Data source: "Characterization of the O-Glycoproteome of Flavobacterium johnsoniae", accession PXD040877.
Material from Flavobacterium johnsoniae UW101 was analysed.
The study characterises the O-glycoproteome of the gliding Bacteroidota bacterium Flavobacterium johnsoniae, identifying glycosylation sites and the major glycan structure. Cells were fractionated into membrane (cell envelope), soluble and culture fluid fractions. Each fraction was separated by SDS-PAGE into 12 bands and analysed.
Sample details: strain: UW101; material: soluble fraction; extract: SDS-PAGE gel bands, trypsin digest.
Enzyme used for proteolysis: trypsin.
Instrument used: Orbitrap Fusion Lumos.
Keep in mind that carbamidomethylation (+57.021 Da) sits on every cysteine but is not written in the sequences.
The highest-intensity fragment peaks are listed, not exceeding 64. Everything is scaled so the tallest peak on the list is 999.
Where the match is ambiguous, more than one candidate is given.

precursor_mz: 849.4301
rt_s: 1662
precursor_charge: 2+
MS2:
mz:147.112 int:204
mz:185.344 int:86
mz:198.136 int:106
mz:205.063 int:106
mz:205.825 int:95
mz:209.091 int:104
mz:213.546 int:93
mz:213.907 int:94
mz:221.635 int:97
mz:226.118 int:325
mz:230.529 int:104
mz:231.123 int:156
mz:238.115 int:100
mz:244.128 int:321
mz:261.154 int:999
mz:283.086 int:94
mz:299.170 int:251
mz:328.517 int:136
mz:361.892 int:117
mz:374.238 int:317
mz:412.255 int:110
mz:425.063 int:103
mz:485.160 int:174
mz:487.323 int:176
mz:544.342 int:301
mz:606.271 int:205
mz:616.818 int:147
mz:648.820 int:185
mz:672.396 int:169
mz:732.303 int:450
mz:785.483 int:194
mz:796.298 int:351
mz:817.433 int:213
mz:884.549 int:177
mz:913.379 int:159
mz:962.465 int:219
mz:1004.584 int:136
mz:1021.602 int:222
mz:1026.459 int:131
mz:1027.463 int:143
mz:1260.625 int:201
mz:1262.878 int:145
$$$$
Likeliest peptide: GM(+15.99)DNDKHVLQGLINK, 0.99
Modified residues: oxidation on M2; Chemical formula: C71H120N22O24S; Precursor mass error: -6.5 ppm; Bond coverage: 10 of 14; From protein: Aconitase (Fjoh_1951, A5FII7); Protein positions: 663-677; Observed mass: 1696.846 Da; Stretches of unproven order: G1-M2, D3-K6
Annotation:
  147.112 y1 +K
  261.154 y2 +N
  374.238 y3 +I
  487.323 y4 +L
  544.342 y5 +G
  672.396 y6 +Q
  785.483 y7 +L
  884.549 y8 +V
  1021.602 y9 +H
  205.063 b2 +GM(+15.99)
  913.379 b8
  1026.459 b9 +L
  606.271 b11^2 +QG
  244.128 y2-NH3
  1004.584 y9-NH3
  485.160 b5-CH4SO
  796.298 b7-H2O
  962.465 b9-CH4SO
  1260.625 b12-CH4SO
  817.433 p-CH4SO^2
  299.170 internal LQG
  412.255 internal LQGL
  1027.463 b9 M+1